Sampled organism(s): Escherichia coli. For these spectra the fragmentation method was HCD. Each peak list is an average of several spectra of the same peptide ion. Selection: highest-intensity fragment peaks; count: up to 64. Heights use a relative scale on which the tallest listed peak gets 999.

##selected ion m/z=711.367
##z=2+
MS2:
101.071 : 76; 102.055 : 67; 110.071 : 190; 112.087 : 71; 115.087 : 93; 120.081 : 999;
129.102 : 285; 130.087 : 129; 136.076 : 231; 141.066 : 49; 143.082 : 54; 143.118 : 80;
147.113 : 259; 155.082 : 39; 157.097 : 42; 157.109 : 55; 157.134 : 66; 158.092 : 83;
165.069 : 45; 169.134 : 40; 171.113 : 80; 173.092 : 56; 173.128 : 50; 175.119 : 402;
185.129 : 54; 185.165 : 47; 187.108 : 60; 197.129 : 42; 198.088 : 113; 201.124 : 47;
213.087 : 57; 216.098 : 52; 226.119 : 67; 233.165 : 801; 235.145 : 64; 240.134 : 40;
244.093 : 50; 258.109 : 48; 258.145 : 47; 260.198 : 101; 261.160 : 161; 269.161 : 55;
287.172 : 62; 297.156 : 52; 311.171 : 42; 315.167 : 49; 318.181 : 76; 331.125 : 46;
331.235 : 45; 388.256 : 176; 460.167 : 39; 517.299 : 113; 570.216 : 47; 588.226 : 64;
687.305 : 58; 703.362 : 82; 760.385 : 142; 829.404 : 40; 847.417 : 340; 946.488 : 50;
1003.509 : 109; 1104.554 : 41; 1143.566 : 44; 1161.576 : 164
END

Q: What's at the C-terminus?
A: The residue is lysine (K).

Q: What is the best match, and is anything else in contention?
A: FIGTGVSGGEEGALK - very high

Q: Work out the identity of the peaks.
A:
102.055,imm. E
120.081,imm. F
129.102,y1-H2O
130.087,y1-NH3
143.118,int. IG-CO
147.113,y1
157.097,int. GV
157.134,int. AL-CO
171.113,int. IG
185.129,int. AL
187.108,int. VS
198.088,int. GTG-H2O
216.098,int. GTG
233.165,a2
240.134,int. TGV-H2O
244.093,int. GGE
258.109,int. EGA
258.145,int. TGV
260.198,y2
261.160,b2
315.167,int. GTGV
318.181,b3
331.125,int. SGGE
331.235,y3
388.256,y4
517.299,y5
703.362,y7
760.385,y8
829.404,y9-H2O
847.417,y9
946.488,y10
1003.509,y11
1104.554,y12
1143.566,y13-H2O
1161.576,y13